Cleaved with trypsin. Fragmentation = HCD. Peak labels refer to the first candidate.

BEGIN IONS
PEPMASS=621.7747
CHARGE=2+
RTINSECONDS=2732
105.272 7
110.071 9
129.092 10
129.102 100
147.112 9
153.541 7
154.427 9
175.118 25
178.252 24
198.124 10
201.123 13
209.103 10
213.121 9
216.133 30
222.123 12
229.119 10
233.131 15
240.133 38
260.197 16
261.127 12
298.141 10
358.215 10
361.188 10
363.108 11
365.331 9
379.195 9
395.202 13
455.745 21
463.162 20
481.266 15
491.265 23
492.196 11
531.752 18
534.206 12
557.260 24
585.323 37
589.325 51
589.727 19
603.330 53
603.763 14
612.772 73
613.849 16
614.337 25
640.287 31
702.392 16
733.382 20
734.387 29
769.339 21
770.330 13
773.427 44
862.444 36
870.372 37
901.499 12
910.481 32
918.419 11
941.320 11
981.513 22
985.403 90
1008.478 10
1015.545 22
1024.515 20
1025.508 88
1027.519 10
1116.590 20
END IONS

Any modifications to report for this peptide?
No, nothing to report.

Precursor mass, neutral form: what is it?
(m/z − 1.00728) × 2 = 1241.535 Da.

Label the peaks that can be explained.
175.118 = y1, 395.202 = y3, 640.287 = y5, 769.339 = y6, 870.372 = y7, 985.403 = y8, 557.260 = y9++, 240.133 = b2-H2O, 612.772 = prec-H2O++

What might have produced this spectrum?
EKDTENMGYR
Conf.: very strong

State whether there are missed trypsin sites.
Uncut after K2; total 1.

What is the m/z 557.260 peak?
Ion y9++ is the peak at m/z 557.260: the last 9 residues (KDTENMGYR), charge 2+.

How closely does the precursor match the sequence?
The theoretical m/z is 621.7746, which gives an error of +0.2 ppm.